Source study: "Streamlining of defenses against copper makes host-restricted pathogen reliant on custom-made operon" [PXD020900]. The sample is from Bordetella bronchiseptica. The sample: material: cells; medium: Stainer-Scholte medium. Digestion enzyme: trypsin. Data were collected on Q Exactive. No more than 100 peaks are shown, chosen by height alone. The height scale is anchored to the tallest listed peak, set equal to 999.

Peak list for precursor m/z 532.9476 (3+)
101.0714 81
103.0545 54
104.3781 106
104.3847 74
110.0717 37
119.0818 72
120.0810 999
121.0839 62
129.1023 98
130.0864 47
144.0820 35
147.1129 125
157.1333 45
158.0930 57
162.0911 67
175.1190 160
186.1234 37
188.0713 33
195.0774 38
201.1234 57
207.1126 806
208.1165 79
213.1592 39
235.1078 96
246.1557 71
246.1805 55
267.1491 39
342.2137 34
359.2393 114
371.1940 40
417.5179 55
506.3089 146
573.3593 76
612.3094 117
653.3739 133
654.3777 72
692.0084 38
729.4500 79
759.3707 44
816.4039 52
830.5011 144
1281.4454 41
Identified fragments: 175.12 (y1) | 246.16 (y2) | 359.24 (y3) | 506.31 (y4) | 653.37 (y5) | 612.31 (b5) | 759.37 (b6) | 816.40 (b7) | 158.09 (y1-NH3) | 342.21 (y3-NH3) | 101.07 (imm Q) | 120.08 (imm F) | 121.08 (imm F isotope) | 654.38 (y5 isotope)
Matches:
1. TQRPEFGQFFLAR | 99%
Mods: none; Molecular formula: C74H109N21O19; Theoretical neutral mass: 1595.8209 Da; Intensity explained: 46%; Cleavages seen: 8 of 12; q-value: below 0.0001; Source protein: Thioesterase domain-containing protein (L490_4507, A0ABR4RLG0); Species: Bordetella bronchiseptica; Neutral mass: 1595.821 Da; Order not fixed by the main ion series: T1-E5